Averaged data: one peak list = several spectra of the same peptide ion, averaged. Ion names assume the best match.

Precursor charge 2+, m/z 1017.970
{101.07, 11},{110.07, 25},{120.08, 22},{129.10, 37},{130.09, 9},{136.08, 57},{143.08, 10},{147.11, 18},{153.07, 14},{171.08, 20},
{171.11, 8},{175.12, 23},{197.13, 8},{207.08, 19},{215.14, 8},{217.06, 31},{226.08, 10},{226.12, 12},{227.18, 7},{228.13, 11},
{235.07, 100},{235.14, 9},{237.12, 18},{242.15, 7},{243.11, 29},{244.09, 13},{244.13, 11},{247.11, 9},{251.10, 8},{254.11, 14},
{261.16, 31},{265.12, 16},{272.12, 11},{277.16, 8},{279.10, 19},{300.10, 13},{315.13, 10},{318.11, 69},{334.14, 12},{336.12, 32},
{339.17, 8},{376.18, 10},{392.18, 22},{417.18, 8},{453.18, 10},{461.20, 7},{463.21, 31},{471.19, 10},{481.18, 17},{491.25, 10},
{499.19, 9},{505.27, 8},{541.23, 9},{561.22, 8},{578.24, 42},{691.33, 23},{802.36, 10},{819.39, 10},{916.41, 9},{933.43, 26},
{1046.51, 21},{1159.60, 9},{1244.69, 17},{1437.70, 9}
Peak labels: 147.11 y1 +K; 261.16 y2 +N; 376.18 y3 +D; 463.21 y4 +S; 578.24 y5 +D; 691.33 y6 +I; 819.39 y7 +Q; 933.43 y8 +N; 1046.51 y9 +I; 1159.60 y10 +I; 235.07 b2 +M[Oxidation]S; 336.12 b3 +T; 499.19 b4 +Y; 129.10 y1-H2O; 130.09 y1-NH3; 244.13 y2-NH3; 561.22 y5-NH3; 802.36 y7-NH3; 916.41 y8-NH3; 171.08 b2-CH4SO; 217.06 b2-H2O; 272.12 b3-CH4SO; 318.11 b3-H2O; 481.18 b4-H2O; 207.08 a2; 471.19 a4; 227.18 internal-II; 228.13 internal-IN; 237.12 internal-TY-CO; 242.15 internal-QI; 243.11 internal-NQ; 247.11 internal-TY-H2O; 251.10 internal-DY-CO; 265.12 internal-TY; 277.16 internal-YI; 279.10 internal-DY; 392.18 internal-DYI; 491.25 internal-VDYI; 505.27 internal-DYII; 541.23 internal-YVDY; 101.07 immonium Q; 136.08 immonium Y
Best candidate: M[Oxidation]STYVDYIINQIDSDNK [0.99]
Molecular formula: C87H135N21O33S
Monoisotopic mass: 2033.9252 Da
Explained intensity: 76%
Protein match: Outer membrane porin F (ompF, P02931)
Organism: Escherichia coli

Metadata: Sample from Escherichia coli. Ion dissociation was performed by HCD.